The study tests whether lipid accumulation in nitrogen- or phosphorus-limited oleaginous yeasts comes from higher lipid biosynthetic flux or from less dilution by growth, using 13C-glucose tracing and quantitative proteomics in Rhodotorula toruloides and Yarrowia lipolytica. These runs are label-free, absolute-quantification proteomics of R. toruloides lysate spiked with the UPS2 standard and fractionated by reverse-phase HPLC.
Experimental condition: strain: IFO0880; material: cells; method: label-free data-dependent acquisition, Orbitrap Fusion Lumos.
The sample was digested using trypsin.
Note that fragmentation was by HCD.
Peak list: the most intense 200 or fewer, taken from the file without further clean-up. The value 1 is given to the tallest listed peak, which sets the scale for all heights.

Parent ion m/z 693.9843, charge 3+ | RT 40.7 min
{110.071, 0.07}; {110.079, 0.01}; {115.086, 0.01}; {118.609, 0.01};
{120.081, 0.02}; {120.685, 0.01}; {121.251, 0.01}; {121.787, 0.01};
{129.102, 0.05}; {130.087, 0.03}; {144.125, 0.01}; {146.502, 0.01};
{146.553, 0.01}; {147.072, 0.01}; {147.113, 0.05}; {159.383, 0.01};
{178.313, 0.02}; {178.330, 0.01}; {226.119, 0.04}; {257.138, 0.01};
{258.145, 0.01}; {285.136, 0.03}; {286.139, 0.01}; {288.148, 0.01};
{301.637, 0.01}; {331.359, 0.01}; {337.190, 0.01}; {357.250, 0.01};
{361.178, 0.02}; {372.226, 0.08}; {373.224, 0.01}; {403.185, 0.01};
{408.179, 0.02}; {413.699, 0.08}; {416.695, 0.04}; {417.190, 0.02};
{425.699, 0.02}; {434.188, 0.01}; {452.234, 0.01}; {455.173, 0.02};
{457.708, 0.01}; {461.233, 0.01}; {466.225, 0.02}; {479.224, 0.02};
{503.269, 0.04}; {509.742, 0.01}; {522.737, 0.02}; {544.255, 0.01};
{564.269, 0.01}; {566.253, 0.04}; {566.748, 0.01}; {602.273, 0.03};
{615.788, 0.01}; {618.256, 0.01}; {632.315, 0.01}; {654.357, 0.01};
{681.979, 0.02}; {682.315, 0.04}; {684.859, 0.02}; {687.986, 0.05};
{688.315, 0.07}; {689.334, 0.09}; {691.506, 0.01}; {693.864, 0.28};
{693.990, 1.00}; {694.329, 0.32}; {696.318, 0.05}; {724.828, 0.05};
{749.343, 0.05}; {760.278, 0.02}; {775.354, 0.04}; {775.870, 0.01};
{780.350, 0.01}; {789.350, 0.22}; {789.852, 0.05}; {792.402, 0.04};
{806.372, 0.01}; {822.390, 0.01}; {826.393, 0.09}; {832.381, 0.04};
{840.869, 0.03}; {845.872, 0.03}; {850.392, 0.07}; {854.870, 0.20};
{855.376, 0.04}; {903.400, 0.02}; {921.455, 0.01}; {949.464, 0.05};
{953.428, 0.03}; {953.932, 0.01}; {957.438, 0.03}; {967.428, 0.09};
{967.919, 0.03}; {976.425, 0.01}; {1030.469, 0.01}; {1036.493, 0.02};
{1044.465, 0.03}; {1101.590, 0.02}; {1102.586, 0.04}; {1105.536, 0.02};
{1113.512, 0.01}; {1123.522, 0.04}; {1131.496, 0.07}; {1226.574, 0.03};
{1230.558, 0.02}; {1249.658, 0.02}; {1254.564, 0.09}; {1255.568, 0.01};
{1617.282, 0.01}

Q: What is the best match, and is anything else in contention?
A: MREANFTVSSMHGEMPQK [99%]

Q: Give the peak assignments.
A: {"110.071": "imm. H", "120.081": "imm. F", "129.102": "y1-H2O", "130.087": "y1-NH3", "147.113": "y1", "226.119": "internal PQ", "258.145": "y2-NH3", "288.148": "b2", "301.637": "b5^2+", "372.226": "y3", "413.699": "y7^2+", "416.695": "b7-H2O^2+", "417.190": "b3", "425.699": "b7^2+", "455.173": "internal MHGE", "466.225": "b8-H2O^2+", "479.224": "y8^2+", "503.269": "y4", "509.742": "b9-H2O^2+", "522.737": "y9^2+", "566.253": "y10^2+", "602.273": "b5", "615.788": "y11^2+", "632.315": "y5", "687.986": "precursor-H2O^3+", "688.315": "precursor-H2O^3+ isotope", "689.334": "y6", "693.990": "precursor^3+", "694.329": "precursor^3+ isotope", "696.318": "b12^2+", "724.828": "b13^2+", "749.343": "b6", "780.350": "b14-H2O^2+", "789.350": "b14^2+", "789.852": "b14^2+ isotope", "826.393": "y7", "832.381": "y15^2+", "845.872": "b15-H2O^2+", "850.392": "b7", "854.870": "b15^2+", "855.376": "b15^2+ isotope", "903.400": "b16^2+", "949.464": "b8", "957.438": "y8", "967.428": "b17^2+", "1036.493": "b9", "1044.465": "y9", "1123.522": "b10", "1131.496": "y10", "1226.574": "a11", "1230.558": "y11", "1254.564": "b11", "1255.568": "b11 isotope"}

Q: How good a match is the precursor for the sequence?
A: The error is -1.2 ppm, given a calculated m/z of 693.9851.